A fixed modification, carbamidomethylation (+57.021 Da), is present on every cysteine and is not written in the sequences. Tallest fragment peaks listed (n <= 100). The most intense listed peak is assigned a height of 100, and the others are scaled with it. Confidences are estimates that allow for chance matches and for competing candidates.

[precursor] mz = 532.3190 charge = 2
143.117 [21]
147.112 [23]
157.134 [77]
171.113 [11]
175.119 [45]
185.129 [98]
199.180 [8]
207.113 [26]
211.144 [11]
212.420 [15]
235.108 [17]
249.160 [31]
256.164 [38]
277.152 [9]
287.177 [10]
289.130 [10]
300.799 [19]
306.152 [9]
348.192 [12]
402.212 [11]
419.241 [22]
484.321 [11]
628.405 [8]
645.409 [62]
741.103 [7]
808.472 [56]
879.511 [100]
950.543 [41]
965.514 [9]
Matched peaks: 175.119 y1 +R, 419.241 y3 +LM, 808.472 y6 +YLL, 879.511 y7 +A, 950.543 y8 +A, 185.129 b2 +LA, 256.164 b3 +A, 645.409 b6 +YLL, 289.130 y2-NH3, 402.212 y3-NH3, 157.134 a2, 207.113 int. AY-CO, 235.108 int. AY, 249.160 int. YL-CO, 277.152 int. YL, 348.192 int. AYL
ID: LAAYLLLMR (confident)
Monoisotopic mass: 1062.6260 Da
Precursor error: -2.4 ppm
Intensity explained: 80%
Bonds covered: 5 of 8
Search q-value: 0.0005
Protein match: Apolipoprotein B-100 (Apob, Q7TMA5)
Protein's organism: Rattus norvegicus

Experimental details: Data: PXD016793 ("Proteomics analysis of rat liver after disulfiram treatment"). The sample was sourced from Rattus norvegicus. Sample details: strain: Sprague-Dawley; material: liver; treatment: disulfiram; dose: 100 mg/kg body weight; medium: standard diet; time: 12 weeks. Proteins were cut into peptides with trypsin. Note that the data were acquired on Q Exactive with HCD fragmentation.